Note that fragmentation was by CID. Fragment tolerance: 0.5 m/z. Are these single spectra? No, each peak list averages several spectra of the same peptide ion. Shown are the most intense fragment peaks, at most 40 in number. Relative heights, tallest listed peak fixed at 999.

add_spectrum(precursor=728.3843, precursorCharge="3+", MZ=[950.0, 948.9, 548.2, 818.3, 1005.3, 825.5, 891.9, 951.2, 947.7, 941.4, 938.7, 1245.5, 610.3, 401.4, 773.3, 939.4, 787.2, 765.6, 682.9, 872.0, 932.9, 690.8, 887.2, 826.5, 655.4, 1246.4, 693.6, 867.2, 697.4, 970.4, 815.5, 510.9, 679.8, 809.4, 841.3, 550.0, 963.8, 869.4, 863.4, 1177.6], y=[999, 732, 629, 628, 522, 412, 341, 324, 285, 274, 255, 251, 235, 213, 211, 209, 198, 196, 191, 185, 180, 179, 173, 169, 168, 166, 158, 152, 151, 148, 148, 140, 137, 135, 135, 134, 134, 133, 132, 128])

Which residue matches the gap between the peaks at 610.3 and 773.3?
Subtraction gives 163.0, which matches the residue mass of tyrosine (Y) (163.1).

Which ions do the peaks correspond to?
- y3 +LLR, 401.4
- y4 +F, 548.2
- y6 +NY, 825.5
- y7 +I, 938.7
- y10^2+ +ELE, 655.4
- y12^2+ +YT, 787.2
- y15^2+ +PEV, 950.0
- b6, 610.3
- b7 +Y, 773.3
- b11, 1245.5
- b12^2+ +I, 679.8
- b14^2+ +NY, 818.3
- b15^2+ +F, 891.9
- b16^2+ +L, 948.9
- b17^2+ +L, 1005.3
- b10-H2O^2+, 550.0
- b14-H2O^2+, 809.4
- y6 iso1, 826.5
- b11 iso1, 1246.4

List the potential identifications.
GNLPEVYTELEINYFLLR (0.99)

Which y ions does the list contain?
y3, y4, y6, y7, y10, y12 and y15.